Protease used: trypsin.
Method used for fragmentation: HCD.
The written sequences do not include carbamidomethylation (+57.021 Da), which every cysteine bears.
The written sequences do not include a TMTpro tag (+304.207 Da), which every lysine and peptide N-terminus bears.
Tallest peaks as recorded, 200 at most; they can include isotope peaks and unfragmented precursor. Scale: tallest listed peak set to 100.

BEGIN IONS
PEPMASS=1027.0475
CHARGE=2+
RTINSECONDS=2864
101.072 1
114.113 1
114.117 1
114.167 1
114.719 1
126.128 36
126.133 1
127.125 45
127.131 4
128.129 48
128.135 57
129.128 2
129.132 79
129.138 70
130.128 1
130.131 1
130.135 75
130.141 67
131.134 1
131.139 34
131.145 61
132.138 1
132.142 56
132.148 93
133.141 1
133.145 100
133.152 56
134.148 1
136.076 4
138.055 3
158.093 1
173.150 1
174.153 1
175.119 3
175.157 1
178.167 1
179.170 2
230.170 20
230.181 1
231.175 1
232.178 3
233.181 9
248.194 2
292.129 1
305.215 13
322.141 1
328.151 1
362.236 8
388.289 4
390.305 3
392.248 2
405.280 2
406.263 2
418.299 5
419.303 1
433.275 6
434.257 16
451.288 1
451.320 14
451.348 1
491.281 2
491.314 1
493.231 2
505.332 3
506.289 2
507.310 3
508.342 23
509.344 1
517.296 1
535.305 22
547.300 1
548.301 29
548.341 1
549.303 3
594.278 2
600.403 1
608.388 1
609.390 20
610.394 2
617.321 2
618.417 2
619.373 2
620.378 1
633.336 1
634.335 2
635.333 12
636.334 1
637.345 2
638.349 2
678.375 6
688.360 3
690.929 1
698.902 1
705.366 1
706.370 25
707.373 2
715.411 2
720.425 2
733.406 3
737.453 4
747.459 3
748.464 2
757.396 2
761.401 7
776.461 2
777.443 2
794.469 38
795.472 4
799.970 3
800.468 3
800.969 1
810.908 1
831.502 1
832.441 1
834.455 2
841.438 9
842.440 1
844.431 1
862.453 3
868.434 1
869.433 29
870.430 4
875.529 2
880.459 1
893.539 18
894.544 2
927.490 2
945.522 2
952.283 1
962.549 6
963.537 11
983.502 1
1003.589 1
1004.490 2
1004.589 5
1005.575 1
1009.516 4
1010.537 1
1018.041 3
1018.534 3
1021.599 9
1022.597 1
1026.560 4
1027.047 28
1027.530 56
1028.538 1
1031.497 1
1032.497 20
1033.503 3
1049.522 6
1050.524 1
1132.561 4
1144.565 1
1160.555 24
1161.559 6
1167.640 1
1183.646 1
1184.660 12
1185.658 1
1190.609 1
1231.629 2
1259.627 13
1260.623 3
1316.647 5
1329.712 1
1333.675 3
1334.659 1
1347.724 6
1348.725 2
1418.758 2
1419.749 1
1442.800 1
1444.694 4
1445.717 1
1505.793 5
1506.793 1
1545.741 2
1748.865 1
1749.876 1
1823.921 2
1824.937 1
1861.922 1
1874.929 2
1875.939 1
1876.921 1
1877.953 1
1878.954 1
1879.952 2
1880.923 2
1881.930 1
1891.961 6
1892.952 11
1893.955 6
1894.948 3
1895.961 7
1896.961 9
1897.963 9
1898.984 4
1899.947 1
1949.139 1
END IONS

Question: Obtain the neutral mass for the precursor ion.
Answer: 2052.080 Da, which is the difference m/z − 1.00728 multiplied by 2.

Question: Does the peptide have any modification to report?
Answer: Nope.

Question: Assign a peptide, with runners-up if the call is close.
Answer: GADSAYYQVGQTGK (firm, 99%)

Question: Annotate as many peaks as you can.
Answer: 451.320 = y1 | 508.342 = y2 | 609.390 = y3 | 737.453 = y4 | 794.469 = y5 | 893.539 = y6 | 1021.599 = y7 | 1184.660 = y8 | 1347.724 = y9 | 1418.758 = y10 | 1505.793 = y11 | 810.908 = y12++ | 362.236 = b1 | 433.275 = b2 | 548.301 = b3 | 635.333 = b4 | 706.370 = b5 | 869.433 = b6 | 1032.497 = b7 | 1160.555 = b8 | 1259.627 = b9 | 1316.647 = b10 | 1444.694 = b11 | 1545.741 = b12 | 491.314 = y2-NH3 | 720.425 = y4-NH3 | 776.461 = y5-H2O | 777.443 = y5-NH3 | 875.529 = y6-H2O | 1003.589 = y7-H2O | 1167.640 = y8-NH3 | 1329.712 = y9-H2O | 617.321 = b4-H2O | 688.360 = b5-H2O | 405.280 = a2 | 678.375 = a5 | 841.438 = a6 | 1132.561 = a8 | 1231.629 = a9 | 1018.041 = precursor-H2O++ | 1027.047 = precursor++ | 292.129 = YQ internal | 322.141 = SAY internal | 101.072 = imm. Q | 136.076 = imm. Y | 305.215 = intact tag | 126.128 = reporter | 126.133 = reporter | 127.125 = reporter | 127.131 = reporter | 128.129 = reporter | 128.135 = reporter | 129.128 = reporter | 129.132 = reporter | 129.138 = reporter | 130.128 = reporter | 130.131 = reporter | 130.135 = reporter | 130.141 = reporter | 131.134 = reporter | 131.139 = reporter | 131.145 = reporter | 132.138 = reporter | 132.142 = reporter | 132.148 = reporter | 133.141 = reporter | 133.145 = reporter | 133.152 = reporter | 134.148 = reporter | 509.344 = y2 13C | 549.303 = b3 13C | 610.394 = y3 13C | 636.334 = b4 13C | 707.373 = b5 13C | 795.472 = y5 13C | 842.440 = a6 13C | 870.430 = b6 13C | 894.544 = y6 13C | 1018.534 = precursor-H2O++ 13C | 1022.597 = y7 13C | 1033.503 = b7 13C | 1161.559 = b8 13C | 1185.658 = y8 13C | 1260.623 = b9 13C | 1348.725 = y9 13C | 1506.793 = y11 13C

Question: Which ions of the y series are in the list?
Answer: y1, y2, y3, y4, y5, y6, y7, y8, y9, y10, y11 and y12.

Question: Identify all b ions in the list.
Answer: b1, b2, b3, b4, b5, b6, b7, b8, b9, b10, b11 and b12.

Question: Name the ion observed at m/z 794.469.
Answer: The peak at m/z 794.469 belongs to y5, i.e. the last 5 residues (GQTGK), charge 1+.